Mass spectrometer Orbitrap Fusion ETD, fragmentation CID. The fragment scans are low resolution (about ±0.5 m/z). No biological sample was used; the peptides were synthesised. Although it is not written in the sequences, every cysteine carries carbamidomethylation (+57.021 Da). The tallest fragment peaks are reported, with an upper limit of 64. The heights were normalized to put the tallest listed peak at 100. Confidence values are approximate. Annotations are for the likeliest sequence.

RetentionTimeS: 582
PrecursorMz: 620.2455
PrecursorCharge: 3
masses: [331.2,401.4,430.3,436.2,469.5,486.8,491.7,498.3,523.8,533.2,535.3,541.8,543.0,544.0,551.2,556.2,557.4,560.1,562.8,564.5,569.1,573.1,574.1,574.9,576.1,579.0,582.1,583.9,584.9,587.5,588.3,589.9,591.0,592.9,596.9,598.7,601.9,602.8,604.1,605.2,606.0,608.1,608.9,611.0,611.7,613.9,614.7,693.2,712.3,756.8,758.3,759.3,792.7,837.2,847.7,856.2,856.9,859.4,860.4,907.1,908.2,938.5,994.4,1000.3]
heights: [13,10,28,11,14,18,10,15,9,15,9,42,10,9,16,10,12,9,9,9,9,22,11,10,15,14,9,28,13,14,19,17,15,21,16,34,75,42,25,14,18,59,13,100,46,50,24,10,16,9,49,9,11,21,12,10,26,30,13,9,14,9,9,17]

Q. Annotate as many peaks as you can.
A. y3 +CEK = 436.2 | y4 +H = 573.1 | y6 +GQ = 758.3 | y7 +T = 859.4 | y7^2 = 430.3 | y10^2 +SGY = 583.9 | b5 = 693.2 | b7 +SG = 837.2 | b8 +Y = 1000.3 | b9^2 +T = 551.2 | b12^2 +GQH = 712.3 | b14^2 +CE = 856.9 | y4-NH3 = 556.2 | y4 M+1 = 574.1 | y6 M+1 = 759.3 | y7 M+1 = 860.4

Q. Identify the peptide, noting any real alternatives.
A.
- SCRCESGYTGQHCEK	99%

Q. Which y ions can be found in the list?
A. y3, y4, y6, y7 and y10.

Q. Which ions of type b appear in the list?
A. b5, b7, b8, b9, b12 and b14.

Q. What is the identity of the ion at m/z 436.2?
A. What appears at m/z 436.2 is y3, namely the last 3 residues (CEK), charge 1+.